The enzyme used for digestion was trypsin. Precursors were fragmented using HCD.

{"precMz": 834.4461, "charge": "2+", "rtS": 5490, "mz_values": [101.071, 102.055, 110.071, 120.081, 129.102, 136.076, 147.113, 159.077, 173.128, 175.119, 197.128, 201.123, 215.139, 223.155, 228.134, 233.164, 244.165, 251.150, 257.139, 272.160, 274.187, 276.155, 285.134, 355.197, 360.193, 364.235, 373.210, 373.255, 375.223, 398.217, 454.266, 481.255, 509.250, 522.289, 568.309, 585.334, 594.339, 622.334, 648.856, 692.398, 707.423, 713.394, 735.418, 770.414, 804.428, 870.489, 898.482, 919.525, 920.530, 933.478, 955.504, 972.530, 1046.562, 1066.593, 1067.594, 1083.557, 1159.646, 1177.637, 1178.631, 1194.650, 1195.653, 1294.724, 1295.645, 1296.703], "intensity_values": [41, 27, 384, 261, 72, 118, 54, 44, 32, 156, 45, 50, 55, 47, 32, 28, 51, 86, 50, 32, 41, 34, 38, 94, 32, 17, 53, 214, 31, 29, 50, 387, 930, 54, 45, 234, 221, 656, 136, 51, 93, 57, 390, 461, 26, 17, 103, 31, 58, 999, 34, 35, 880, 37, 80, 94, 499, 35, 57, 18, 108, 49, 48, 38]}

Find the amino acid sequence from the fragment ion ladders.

At charge 2+, a precursor m/z of 834.4461 gives a neutral mass of 1666.878 Da.

y ladder, read from the C-terminal end, beginning with water plus a proton (19.018):
y1 175.119: +156.101 = R
y2 274.187: +99.068 = V
y3 373.255: +99.068 = V
y5 585.334: +212.079 = a gap consistent with D + P
y6 713.394: +128.060 = Q
y7 770.414: +57.020 = G
y8 933.478: +163.064 = Y
y9 1046.562: +113.084 = L/I
y10 1159.646: +113.084 = L/I
y11 1296.703: +137.057 = H
Beyond the last y ion, up to the whole peptide (MH+): 371.18 = a gap that this step does not resolve

b series from the N-terminal end, starting value H+ (1.007):
b? 509.250: +508.243 = a gap that this step does not resolve
b? 622.334: +113.084 = L/I
b? 735.418: +113.084 = L/I
b? 898.482: +163.064 = Y
b? 955.504: +57.022 = G
b? 1083.557: +128.053 = Q
b? 1295.645: +212.088 = a gap consistent with D + P
Beyond the last b ion, up to the whole peptide (MH+, less water): 354.23 = a gap that this step does not resolve

That gives (371.18 Da)HLLYGQ(212.088 Da)VVR; these steps do not settle the rest. I and L are not distinguished.

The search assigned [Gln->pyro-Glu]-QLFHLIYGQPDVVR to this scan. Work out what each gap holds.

371.18: [Gln->pyro-Glu]-QLF, 371.185 by calculation
212.088: PD, 212.080 by calculation
The whole peptide comes to 1666.883 Da, against 1666.878 measured.

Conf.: 0.99
Peak labels:
175.119  y1
274.187  y2
373.255  y3
585.334  y5
713.394  y6
770.414  y7
933.478  y8
1046.562  y9
1159.646  y10
1296.703  y11
648.856  y11 2+
509.250  b4
622.334  b5
735.418  b6
898.482  b7
955.504  b8
1083.557  b9
1295.645  b11
568.309  y5-NH3
197.128  a2
481.255  a4
594.339  a5
707.423  a6
870.489  a7
223.155  int. HL-CO
251.150  int. HL
257.139  int. FH-CO
285.134  int. FH
364.235  int. HLI
398.217  int. LFH
101.071  immonium Q
110.071  immonium H
120.081  immonium F
136.076  immonium Y